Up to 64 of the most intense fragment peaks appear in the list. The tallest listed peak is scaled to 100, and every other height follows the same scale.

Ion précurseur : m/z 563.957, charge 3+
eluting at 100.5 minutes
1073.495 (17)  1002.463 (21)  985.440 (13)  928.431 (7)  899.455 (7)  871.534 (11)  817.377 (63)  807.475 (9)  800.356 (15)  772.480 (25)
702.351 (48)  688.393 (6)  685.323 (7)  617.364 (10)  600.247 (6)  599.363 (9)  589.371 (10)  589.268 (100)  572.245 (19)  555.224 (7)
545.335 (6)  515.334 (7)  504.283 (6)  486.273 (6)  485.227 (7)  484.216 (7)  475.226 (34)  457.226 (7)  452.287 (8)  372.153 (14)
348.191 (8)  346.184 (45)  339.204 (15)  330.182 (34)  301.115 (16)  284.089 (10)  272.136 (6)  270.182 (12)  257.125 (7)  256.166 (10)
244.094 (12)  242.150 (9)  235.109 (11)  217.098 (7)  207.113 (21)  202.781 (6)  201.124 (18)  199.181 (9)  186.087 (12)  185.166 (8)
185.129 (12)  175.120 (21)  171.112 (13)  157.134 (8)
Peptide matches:
  FSLVGIAGQDLNEGNR	high, 99%
Chemical formula: C72H116N22O25; Calculated mass: 1688.8482 Da; Matched intensity: 80%; Bond coverage: 11 of 15; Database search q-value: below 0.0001; Protein's organism: Mus musculus; Precursor neutral mass: 1688.849 Da; Stretches of unproven order: F1-S2, V4-G5, G8-Q9, G14-N15
Peak assignments: y5 589.268, y7 817.377, y6 702.351, y3 346.184, y4 475.226, b3-H2O 330.182, a2 207.113, y1 175.120, y9 1002.463, y5-NH3 572.245, int SL 201.124, y10 1073.495, int GQD 301.115, y7-NH3 800.356, int AGQD 372.153, int GI 171.112, y9-NH3 985.440, int IA 185.129, int QD 244.094, int GQ 186.087, int LVG 270.182, b2 235.109, b6 617.364, a6 589.371, b6-H2O 599.363, int GIA 242.150, int IA-CO 157.134, b3 348.191, int AGQ 257.125, b2-H2O 217.098, y6-NH3 685.323, b7 688.393, b5-H2O 486.273, b5 504.283, y2-NH3 272.136

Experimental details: Sample: Mus musculus. The protein sample was treated with trypsin for digestion. Instrument: Orbitrap Exploris 480 (fragmentation by HCD).